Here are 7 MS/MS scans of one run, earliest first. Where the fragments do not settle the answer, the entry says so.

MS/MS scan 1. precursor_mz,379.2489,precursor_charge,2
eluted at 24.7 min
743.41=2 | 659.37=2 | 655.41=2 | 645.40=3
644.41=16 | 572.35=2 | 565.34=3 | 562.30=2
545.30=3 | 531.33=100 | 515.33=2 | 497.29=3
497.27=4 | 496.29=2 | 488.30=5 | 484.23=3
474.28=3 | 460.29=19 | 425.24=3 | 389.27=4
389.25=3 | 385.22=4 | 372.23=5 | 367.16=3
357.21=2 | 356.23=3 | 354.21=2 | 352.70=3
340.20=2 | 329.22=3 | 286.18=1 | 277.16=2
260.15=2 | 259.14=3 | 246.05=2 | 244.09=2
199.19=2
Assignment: LIAALTR [high]
Labelled peaks:
743.41=2 [none] | 659.37=2 [none] | 655.41=2 [none] | 645.40=3 [none]
644.41=16 [y6] | 572.35=2 [none] | 565.34=3 [none] | 562.30=2 [none]
545.30=3 [none] | 531.33=100 [y5] | 515.33=2 [none] | 497.29=3 [none]
497.27=4 [none] | 496.29=2 [none] | 488.30=5 [none] | 484.23=3 [none]
474.28=3 [none] | 460.29=19 [y4] | 425.24=3 [none] | 389.27=4 [none]
389.25=3 [y3] | 385.22=4 [none] | 372.23=5 [y3-NH3] | 367.16=3 [none]
357.21=2 [int(AALT)] | 356.23=3 [none] | 354.21=2 [none] | 352.70=3 [none]
340.20=2 [none] | 329.22=3 [none] | 286.18=1 [int(ALT)] | 277.16=2 [none]
260.15=2 [none] | 259.14=3 [y2-NH3] | 246.05=2 [none] | 244.09=2 [none]
199.19=2 [none]

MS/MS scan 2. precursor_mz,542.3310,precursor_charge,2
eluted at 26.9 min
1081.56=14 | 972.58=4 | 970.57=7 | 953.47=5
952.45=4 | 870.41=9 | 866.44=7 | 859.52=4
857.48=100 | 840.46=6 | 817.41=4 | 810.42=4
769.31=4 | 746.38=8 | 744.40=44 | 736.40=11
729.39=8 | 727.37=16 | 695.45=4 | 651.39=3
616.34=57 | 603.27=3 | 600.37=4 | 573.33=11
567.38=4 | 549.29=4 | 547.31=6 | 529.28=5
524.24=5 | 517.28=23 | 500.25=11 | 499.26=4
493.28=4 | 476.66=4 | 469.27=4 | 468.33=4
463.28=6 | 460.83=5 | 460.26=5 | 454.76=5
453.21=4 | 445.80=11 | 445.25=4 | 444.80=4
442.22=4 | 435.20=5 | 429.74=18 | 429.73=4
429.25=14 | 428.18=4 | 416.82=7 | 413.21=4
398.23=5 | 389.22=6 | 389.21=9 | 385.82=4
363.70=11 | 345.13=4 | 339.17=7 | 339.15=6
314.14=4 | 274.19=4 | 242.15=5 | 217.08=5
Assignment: LILQVQNAGK [high]
Labelled peaks:
1081.56=14 [none] | 972.58=4 [none] | 970.57=7 [y9] | 953.47=5 [none]
952.45=4 [none] | 870.41=9 [none] | 866.44=7 [none] | 859.52=4 [none]
857.48=100 [y8] | 840.46=6 [y8-NH3] | 817.41=4 [none] | 810.42=4 [none]
769.31=4 [none] | 746.38=8 [none] | 744.40=44 [y7] | 736.40=11 [none]
729.39=8 [none] | 727.37=16 [y7-NH3] | 695.45=4 [b6] | 651.39=3 [none]
616.34=57 [y6] | 603.27=3 [none] | 600.37=4 [none] | 573.33=11 [none]
567.38=4 [b5] | 549.29=4 [none] | 547.31=6 [none] | 529.28=5 [none]
524.24=5 [none] | 517.28=23 [y5] | 500.25=11 [y5-NH3] | 499.26=4 [none]
493.28=4 [none] | 476.66=4 [none] | 469.27=4 [none] | 468.33=4 [b4]
463.28=6 [none] | 460.83=5 [none] | 460.26=5 [none] | 454.76=5 [none]
453.21=4 [none] | 445.80=11 [none] | 445.25=4 [none] | 444.80=4 [none]
442.22=4 [none] | 435.20=5 [none] | 429.74=18 [none] | 429.73=4 [none]
429.25=14 [y8^2+] | 428.18=4 [none] | 416.82=7 [none] | 413.21=4 [none]
398.23=5 [none] | 389.22=6 [y4] | 389.21=9 [none] | 385.82=4 [none]
363.70=11 [none] | 345.13=4 [none] | 339.17=7 [none] | 339.15=6 [none]
314.14=4 [none] | 274.19=4 [none] | 242.15=5 [int(LQ)] | 217.08=5 [none]

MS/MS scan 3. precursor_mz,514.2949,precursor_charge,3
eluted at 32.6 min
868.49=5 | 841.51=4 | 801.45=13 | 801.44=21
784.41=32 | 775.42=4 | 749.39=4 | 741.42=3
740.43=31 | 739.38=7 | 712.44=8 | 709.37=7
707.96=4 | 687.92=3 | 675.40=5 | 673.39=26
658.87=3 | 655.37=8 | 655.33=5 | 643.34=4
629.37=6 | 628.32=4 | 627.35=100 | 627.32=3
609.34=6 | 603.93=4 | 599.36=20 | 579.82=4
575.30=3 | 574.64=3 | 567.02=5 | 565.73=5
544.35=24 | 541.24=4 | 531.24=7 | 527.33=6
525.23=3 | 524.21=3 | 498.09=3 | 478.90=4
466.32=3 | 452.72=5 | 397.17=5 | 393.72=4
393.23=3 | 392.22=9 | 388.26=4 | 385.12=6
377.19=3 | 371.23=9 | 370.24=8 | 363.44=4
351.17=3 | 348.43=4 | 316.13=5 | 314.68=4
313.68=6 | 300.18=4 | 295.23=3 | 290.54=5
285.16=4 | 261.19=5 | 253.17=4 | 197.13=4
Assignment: IRDELLQEGVQLK [fairly high]
Labelled peaks:
868.49=5 [b7] | 841.51=4 [none] | 801.45=13 [y7] | 801.44=21 [none]
784.41=32 [y7-NH3] | 775.42=4 [none] | 749.39=4 [none] | 741.42=3 [none]
740.43=31 [b6] | 739.38=7 [none] | 712.44=8 [a6] | 709.37=7 [none]
707.96=4 [none] | 687.92=3 [none] | 675.40=5 [none] | 673.39=26 [y6]
658.87=3 [none] | 655.37=8 [y6-H2O] | 655.33=5 [none] | 643.34=4 [none]
629.37=6 [none] | 628.32=4 [none] | 627.35=100 [b5] | 627.32=3 [none]
609.34=6 [b5-H2O] | 603.93=4 [none] | 599.36=20 [a5] | 579.82=4 [none]
575.30=3 [none] | 574.64=3 [none] | 567.02=5 [none] | 565.73=5 [none]
544.35=24 [y5] | 541.24=4 [none] | 531.24=7 [none] | 527.33=6 [y5-NH3]
525.23=3 [none] | 524.21=3 [none] | 498.09=3 [none] | 478.90=4 [none]
466.32=3 [none] | 452.72=5 [none] | 397.17=5 [none] | 393.72=4 [none]
393.23=3 [none] | 392.22=9 [y7-H2O^2+] | 388.26=4 [none] | 385.12=6 [none]
377.19=3 [none] | 371.23=9 [y3-NH3] | 370.24=8 [none] | 363.44=4 [none]
351.17=3 [none] | 348.43=4 [none] | 316.13=5 [none] | 314.68=4 [none]
313.68=6 [none] | 300.18=4 [none] | 295.23=3 [none] | 290.54=5 [none]
285.16=4 [int(GVQ)] | 261.19=5 [none] | 253.17=4 [b2-NH3] | 197.13=4 [none]

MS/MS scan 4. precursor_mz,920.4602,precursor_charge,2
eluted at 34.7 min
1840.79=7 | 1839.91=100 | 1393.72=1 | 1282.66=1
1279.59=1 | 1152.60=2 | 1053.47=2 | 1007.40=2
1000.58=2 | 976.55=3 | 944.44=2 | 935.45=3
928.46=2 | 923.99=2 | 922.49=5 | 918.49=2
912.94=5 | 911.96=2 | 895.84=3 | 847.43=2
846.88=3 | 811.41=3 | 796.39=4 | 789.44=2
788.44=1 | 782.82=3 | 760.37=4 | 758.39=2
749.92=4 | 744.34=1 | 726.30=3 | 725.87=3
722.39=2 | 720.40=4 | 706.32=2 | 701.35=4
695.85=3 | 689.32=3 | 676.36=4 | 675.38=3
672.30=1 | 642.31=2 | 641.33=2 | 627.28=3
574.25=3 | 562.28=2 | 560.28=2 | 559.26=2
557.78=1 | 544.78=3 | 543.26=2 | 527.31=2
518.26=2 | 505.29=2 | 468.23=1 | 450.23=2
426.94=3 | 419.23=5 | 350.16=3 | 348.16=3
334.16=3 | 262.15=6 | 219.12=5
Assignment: FAEVNQAYEIIGDKDK [fairly high]
Labelled peaks:
1840.79=7 [none] | 1839.91=100 [none] | 1393.72=1 [y12] | 1282.66=1 [none]
1279.59=1 [none] | 1152.60=2 [none] | 1053.47=2 [none] | 1007.40=2 [none]
1000.58=2 [none] | 976.55=3 [none] | 944.44=2 [none] | 935.45=3 [none]
928.46=2 [none] | 923.99=2 [none] | 922.49=5 [none] | 918.49=2 [none]
912.94=5 [none] | 911.96=2 [prec-NH3^2+] | 895.84=3 [none] | 847.43=2 [none]
846.88=3 [none] | 811.41=3 [y14^2+] | 796.39=4 [none] | 789.44=2 [none]
788.44=1 [y7] | 782.82=3 [none] | 760.37=4 [b7] | 758.39=2 [none]
749.92=4 [none] | 744.34=1 [none] | 726.30=3 [none] | 725.87=3 [none]
722.39=2 [none] | 720.40=4 [none] | 706.32=2 [none] | 701.35=4 [none]
695.85=3 [none] | 689.32=3 [b6] | 676.36=4 [none] | 675.38=3 [y6]
672.30=1 [b6-NH3] | 642.31=2 [none] | 641.33=2 [none] | 627.28=3 [none]
574.25=3 [none] | 562.28=2 [y5] | 560.28=2 [none] | 559.26=2 [none]
557.78=1 [none] | 544.78=3 [none] | 543.26=2 [b5-H2O] | 527.31=2 [none]
518.26=2 [none] | 505.29=2 [none] | 468.23=1 [none] | 450.23=2 [none]
426.94=3 [none] | 419.23=5 [none] | 350.16=3 [none] | 348.16=3 [b3]
334.16=3 [none] | 262.15=6 [none] | 219.12=5 [b2]

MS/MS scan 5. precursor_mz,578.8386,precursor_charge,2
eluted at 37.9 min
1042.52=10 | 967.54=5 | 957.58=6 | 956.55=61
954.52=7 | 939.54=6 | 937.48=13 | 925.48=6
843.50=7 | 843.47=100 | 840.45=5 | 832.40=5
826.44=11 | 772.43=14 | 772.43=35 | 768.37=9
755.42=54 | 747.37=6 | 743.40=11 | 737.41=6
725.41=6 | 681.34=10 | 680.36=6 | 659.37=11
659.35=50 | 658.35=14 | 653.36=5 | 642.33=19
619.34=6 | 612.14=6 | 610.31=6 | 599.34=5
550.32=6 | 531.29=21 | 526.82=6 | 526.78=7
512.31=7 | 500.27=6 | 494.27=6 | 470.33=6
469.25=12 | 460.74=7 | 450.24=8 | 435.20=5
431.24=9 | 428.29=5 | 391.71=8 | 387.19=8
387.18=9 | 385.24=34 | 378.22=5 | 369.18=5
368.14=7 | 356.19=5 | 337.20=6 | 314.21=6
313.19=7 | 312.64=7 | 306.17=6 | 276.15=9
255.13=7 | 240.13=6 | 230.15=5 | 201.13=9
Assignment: SLLALQNIER [high]
Labelled peaks:
1042.52=10 [none] | 967.54=5 [none] | 957.58=6 [none] | 956.55=61 [y8]
954.52=7 [none] | 939.54=6 [y8-NH3] | 937.48=13 [none] | 925.48=6 [none]
843.50=7 [none] | 843.47=100 [y7] | 840.45=5 [none] | 832.40=5 [none]
826.44=11 [y7-NH3] | 772.43=14 [none] | 772.43=35 [y6] | 768.37=9 [none]
755.42=54 [none] | 747.37=6 [none] | 743.40=11 [none] | 737.41=6 [none]
725.41=6 [none] | 681.34=10 [none] | 680.36=6 [none] | 659.37=11 [none]
659.35=50 [y5] | 658.35=14 [none] | 653.36=5 [none] | 642.33=19 [none]
619.34=6 [none] | 612.14=6 [none] | 610.31=6 [none] | 599.34=5 [none]
550.32=6 [none] | 531.29=21 [y4] | 526.82=6 [none] | 526.78=7 [none]
512.31=7 [none] | 500.27=6 [none] | 494.27=6 [none] | 470.33=6 [none]
469.25=12 [none] | 460.74=7 [none] | 450.24=8 [none] | 435.20=5 [none]
431.24=9 [none] | 428.29=5 [none] | 391.71=8 [none] | 387.19=8 [none]
387.18=9 [none] | 385.24=34 [b4] | 378.22=5 [none] | 369.18=5 [none]
368.14=7 [none] | 356.19=5 [int(LQN)] | 337.20=6 [none] | 314.21=6 [b3]
313.19=7 [int(ALQ)] | 312.64=7 [none] | 306.17=6 [none] | 276.15=9 [none]
255.13=7 [none] | 240.13=6 [none] | 230.15=5 [none] | 201.13=9 [b2]

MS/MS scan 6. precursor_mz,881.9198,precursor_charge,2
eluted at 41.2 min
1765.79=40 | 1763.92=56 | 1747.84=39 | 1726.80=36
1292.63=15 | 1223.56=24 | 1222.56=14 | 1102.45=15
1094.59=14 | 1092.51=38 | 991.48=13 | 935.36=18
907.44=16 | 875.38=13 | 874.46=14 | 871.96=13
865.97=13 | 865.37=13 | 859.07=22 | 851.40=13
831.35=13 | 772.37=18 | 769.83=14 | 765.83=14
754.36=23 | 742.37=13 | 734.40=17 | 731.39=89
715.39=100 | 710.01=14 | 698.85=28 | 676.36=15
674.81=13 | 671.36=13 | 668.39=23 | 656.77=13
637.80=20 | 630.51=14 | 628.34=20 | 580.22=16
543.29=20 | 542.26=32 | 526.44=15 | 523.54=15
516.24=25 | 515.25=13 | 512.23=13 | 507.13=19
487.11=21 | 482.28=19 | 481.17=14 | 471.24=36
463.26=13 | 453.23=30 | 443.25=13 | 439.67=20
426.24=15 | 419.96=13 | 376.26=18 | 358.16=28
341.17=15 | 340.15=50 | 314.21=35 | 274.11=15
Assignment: ELDIAETEM[Oxidation]PGLMAAR [low]; alternatively ELDIAETEMPGLM[Oxidation]AAR [very low]
The site of the modification is ambiguous.
Labelled peaks, taking the likeliest candidate:
1765.79=40 [none] | 1763.92=56 [none] | 1747.84=39 [none] | 1726.80=36 [none]
1292.63=15 [none] | 1223.56=24 [none] | 1222.56=14 [none] | 1102.45=15 [none]
1094.59=14 [none] | 1092.51=38 [y10] | 991.48=13 [y9] | 935.36=18 [none]
907.44=16 [none] | 875.38=13 [none] | 874.46=14 [none] | 871.96=13 [none]
865.97=13 [none] | 865.37=13 [none] | 859.07=22 [none] | 851.40=13 [none]
831.35=13 [none] | 772.37=18 [b7] | 769.83=14 [none] | 765.83=14 [none]
754.36=23 [b7-H2O] | 742.37=13 [none] | 734.40=17 [none] | 731.39=89 [none]
715.39=100 [y7] | 710.01=14 [none] | 698.85=28 [none] | 676.36=15 [none]
674.81=13 [none] | 671.36=13 [none] | 668.39=23 [none] | 656.77=13 [none]
637.80=20 [y12-H2O^2+] | 630.51=14 [none] | 628.34=20 [none] | 580.22=16 [none]
543.29=20 [none] | 542.26=32 [none] | 526.44=15 [none] | 523.54=15 [none]
516.24=25 [none] | 515.25=13 [none] | 512.23=13 [none] | 507.13=19 [none]
487.11=21 [none] | 482.28=19 [none] | 481.17=14 [none] | 471.24=36 [b4]
463.26=13 [none] | 453.23=30 [b4-H2O] | 443.25=13 [a4] | 439.67=20 [none]
426.24=15 [none] | 419.96=13 [none] | 376.26=18 [none] | 358.16=28 [b3]
341.17=15 [none] | 340.15=50 [b3-H2O] | 314.21=35 [none] | 274.11=15 [none]

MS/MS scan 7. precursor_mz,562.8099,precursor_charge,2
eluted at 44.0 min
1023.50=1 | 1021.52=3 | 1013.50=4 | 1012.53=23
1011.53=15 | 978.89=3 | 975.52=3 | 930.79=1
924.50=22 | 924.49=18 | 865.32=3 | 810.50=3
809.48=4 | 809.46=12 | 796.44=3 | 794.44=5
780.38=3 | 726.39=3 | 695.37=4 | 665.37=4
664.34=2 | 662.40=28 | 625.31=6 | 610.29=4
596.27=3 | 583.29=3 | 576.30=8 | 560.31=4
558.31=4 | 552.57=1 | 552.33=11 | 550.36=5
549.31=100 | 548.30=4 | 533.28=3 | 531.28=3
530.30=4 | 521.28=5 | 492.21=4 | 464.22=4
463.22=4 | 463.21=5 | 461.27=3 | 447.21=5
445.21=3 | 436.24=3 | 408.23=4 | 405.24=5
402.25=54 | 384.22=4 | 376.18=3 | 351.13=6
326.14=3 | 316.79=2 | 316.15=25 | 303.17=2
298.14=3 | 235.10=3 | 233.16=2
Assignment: LSDFLFVAGR [high]
Labelled peaks:
1023.50=1 [none] | 1021.52=3 [none] | 1013.50=4 [none] | 1012.53=23 [none]
1011.53=15 [y9] | 978.89=3 [none] | 975.52=3 [none] | 930.79=1 [none]
924.50=22 [y8] | 924.49=18 [none] | 865.32=3 [none] | 810.50=3 [none]
809.48=4 [none] | 809.46=12 [y7] | 796.44=3 [none] | 794.44=5 [none]
780.38=3 [none] | 726.39=3 [none] | 695.37=4 [none] | 665.37=4 [none]
664.34=2 [none] | 662.40=28 [y6] | 625.31=6 [none] | 610.29=4 [none]
596.27=3 [none] | 583.29=3 [none] | 576.30=8 [b5] | 560.31=4 [none]
558.31=4 [none] | 552.57=1 [none] | 552.33=11 [none] | 550.36=5 [none]
549.31=100 [y5] | 548.30=4 [none] | 533.28=3 [none] | 531.28=3 [none]
530.30=4 [none] | 521.28=5 [none] | 492.21=4 [none] | 464.22=4 [none]
463.22=4 [b4] | 463.21=5 [none] | 461.27=3 [none] | 447.21=5 [none]
445.21=3 [b4-H2O] | 436.24=3 [none] | 408.23=4 [int(FLF)] | 405.24=5 [y7^2+]
402.25=54 [y4] | 384.22=4 [none] | 376.18=3 [int(DFL)] | 351.13=6 [none]
326.14=3 [none] | 316.79=2 [none] | 316.15=25 [b3] | 303.17=2 [y3]
298.14=3 [b3-H2O] | 235.10=3 [none] | 233.16=2 [none]

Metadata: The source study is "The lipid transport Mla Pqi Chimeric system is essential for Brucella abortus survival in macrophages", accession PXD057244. Species: Brucella abortus. Cells lysed with DDM buffer and sonicated; avidin blocking; MpcA-StrepTag affinity purification on MagStrep XT beads; FASP tryptic digestion; LC-MS/MS on a timsTOF Pro. Sample details: material: cell lysate; extract: Strep-tag affinity pull-down of MpcA (MagStrep XT beads). Digestion was done with trypsin. Instrument | timsTOF Pro.